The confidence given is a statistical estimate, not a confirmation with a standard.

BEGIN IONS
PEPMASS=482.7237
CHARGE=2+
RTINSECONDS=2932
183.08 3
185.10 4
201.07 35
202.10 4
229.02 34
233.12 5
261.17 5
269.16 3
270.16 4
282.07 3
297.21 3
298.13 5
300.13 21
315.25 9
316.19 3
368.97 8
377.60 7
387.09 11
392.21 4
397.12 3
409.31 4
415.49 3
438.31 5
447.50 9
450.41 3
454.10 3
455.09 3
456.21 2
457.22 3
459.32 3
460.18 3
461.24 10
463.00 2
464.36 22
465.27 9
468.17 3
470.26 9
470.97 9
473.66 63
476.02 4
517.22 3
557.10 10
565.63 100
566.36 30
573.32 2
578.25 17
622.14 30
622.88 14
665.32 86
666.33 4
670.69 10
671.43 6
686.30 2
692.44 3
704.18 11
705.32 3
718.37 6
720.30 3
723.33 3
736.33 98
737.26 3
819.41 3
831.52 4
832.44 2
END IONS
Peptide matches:
* DLASN[Deamidated]AMNK: highly likely, 85%
Molecular formula: C38H65N11O16S | Monoisotopic mass: 963.4331 Da | Intensity explained: 51% | Backbone bonds with an ion: 5 of 8 | Order not shown by the fragments: D1-L2, N5-A6, N8-K9
Ions assigned: y2 261.17; y3 392.21; y5 578.25; y6 665.32; y7 736.33; b2 229.02; b3 300.13; b4 387.09; b6 573.32; b7 704.18; y7-H2O 718.37; b3-H2O 282.07; b7-H2O 686.30; a2 201.07; p-H2O^2 473.66; y6+i 666.33; b7+i 705.32; y7+i 737.26

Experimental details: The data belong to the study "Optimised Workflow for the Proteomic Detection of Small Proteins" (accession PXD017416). Sample conditions: organism: Bacillus subtilis; strain: 168 trp+; material: cells; extract: Arg-C digest; method: LTQ Orbitrap Elite, CID. Ion dissociation was performed by CID. Expect fragment mass errors of up to 0.5 m/z.